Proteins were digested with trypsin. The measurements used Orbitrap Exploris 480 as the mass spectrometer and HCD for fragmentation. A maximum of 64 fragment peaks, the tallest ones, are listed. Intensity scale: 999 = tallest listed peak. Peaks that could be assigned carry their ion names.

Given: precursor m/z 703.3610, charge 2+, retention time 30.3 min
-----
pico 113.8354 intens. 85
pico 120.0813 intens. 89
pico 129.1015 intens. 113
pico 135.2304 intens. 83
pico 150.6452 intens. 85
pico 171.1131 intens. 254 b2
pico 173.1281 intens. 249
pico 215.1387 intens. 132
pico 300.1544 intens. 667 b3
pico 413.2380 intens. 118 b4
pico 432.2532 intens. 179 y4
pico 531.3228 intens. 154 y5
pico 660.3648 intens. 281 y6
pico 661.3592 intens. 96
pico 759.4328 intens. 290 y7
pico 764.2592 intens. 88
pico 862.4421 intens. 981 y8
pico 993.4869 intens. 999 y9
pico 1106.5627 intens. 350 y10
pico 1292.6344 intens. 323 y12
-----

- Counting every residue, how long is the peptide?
  The peptide has 13 residues.

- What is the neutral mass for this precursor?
  Evaluating 2 × (m/z − 1.00728) gives 1404.707 Da.

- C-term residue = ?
  Arginine, symbol R.

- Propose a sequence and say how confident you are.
  IGELMCVEVASVR
Estimated confidence: 0.99
Other contenders: none